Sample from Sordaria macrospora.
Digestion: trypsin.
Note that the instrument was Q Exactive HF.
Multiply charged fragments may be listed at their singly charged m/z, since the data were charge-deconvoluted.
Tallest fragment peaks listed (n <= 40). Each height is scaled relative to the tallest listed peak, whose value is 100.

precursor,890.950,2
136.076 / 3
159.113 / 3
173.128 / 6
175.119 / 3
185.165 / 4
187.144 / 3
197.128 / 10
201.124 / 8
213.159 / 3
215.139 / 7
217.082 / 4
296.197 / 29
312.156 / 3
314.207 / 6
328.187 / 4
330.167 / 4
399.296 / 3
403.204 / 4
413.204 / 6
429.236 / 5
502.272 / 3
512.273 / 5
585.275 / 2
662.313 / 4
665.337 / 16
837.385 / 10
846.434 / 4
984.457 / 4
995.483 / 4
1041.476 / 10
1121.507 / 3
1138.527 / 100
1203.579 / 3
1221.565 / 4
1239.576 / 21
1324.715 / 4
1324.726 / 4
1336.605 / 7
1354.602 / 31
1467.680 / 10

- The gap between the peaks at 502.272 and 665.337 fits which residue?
  Spacing 163.065 -> tyrosine (Y), residue mass 163.063.

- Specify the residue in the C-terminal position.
  Arginine (R).

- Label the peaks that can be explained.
  136.076 = imm Y, 173.128 = internal-TV-CO, 175.119 = y1, 185.165 = internal-VI-CO, 187.144 = a2, 197.128 = b2-H2O, 201.124 = internal-TV, 213.159 = internal-VI, 215.139 = b2, 217.082 = internal-DT, 296.197 = b3-H2O, 312.156 = internal-IDT-H2O, 314.207 = b3, 328.187 = internal-VID, 330.167 = internal-IDT, 403.204 = y3, 429.236 = internal-TVID, 502.272 = y4, 665.337 = y5, 837.385 = y7, 984.457 = y8, 1041.476 = y9, 1121.507 = y10-NH3, 1138.527 = y10, 1221.565 = y11-H2O, 1239.576 = y11, 1354.602 = y12, 1467.680 = y13

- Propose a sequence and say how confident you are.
  LTVIDTPGFGDYVNNR (99%)